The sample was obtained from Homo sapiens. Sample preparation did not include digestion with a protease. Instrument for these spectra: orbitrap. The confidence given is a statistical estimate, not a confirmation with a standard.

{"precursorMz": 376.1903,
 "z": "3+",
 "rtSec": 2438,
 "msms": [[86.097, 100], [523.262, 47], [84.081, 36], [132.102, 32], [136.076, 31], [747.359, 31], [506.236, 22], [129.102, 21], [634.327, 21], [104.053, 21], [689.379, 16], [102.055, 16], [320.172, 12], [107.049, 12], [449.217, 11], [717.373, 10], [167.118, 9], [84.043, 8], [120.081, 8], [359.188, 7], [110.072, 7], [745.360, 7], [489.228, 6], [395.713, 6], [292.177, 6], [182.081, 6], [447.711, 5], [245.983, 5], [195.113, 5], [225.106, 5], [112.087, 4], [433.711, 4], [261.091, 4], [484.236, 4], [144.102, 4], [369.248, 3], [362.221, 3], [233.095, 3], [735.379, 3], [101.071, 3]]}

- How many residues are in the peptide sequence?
  Number of residues: 9.

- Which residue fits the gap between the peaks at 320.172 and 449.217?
  Here the gap is 129.045, a match for glutamate (E) with its residue mass of 129.043.

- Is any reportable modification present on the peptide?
  No reportable modification.

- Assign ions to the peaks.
  84.043 = immonium E-H2O; 84.081 = immonium K-NH3; 86.097 = immonium L/I; 102.055 = immonium E; 104.053 = immonium M; 112.087 = immonium R-NH3; 132.102 = y1; 136.076 = immonium Y; 233.095 = internal-ME-CO; 261.091 = internal-ME; 292.177 = a2; 320.172 = b2; 447.711 = b7++; 449.217 = b3; 489.228 = b8-H2O++; 506.236 = b4; 634.327 = b5; 747.359 = b6-H2O

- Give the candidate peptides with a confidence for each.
  - RYEGKMETL | 99%